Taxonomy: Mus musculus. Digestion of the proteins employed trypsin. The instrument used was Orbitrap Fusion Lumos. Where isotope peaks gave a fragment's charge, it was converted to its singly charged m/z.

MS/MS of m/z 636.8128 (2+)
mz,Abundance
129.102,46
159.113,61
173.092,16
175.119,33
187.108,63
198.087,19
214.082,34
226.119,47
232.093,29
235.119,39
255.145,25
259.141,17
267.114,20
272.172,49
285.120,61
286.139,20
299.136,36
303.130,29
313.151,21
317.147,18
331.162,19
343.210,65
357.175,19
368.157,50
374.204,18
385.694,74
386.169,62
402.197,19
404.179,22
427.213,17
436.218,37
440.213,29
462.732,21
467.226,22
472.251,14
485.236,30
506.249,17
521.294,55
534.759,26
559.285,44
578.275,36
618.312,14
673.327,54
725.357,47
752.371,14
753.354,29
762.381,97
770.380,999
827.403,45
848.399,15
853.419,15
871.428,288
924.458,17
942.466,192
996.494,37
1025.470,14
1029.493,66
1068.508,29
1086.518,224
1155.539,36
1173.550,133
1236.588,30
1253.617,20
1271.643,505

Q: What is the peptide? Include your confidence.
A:
#1 VSGSATPNSEAPR, 99%

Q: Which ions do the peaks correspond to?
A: a2 159.113, internal AT 173.092, y1 175.119, b2 187.108, internal SGS-H2O 214.082, b3-H2O 226.119, internal SGS 232.093, y2-NH3 255.145, y2 272.172, internal PNS 299.136, internal SGSA 303.130, b4-H2O 313.151, internal GSAT 317.147, b4 331.162, y3 343.210, internal SATP 357.175, a5 374.204, y7++ 385.694, b5 402.197, y8-H2O++ 427.213, y8++ 436.218, y9-H2O++ 462.732, y4 472.251, b6-H2O 485.236, y10-H2O++ 506.249, y11-H2O++ 534.759, y5 559.285, y12-H2O++ 578.275, y6 673.327, y7-H2O 752.371, y7-NH3 753.354, y7 770.380, y8-H2O 853.419, y8 871.428, y9-H2O 924.458, y9 942.466, y10 1029.493, y11-H2O 1068.508, y11 1086.518, y12-H2O 1155.539, y12 1173.550

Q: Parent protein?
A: ATP-dependent RNA helicase DDX51 (Ddx51, Q6P9R1), residues 76 to 88.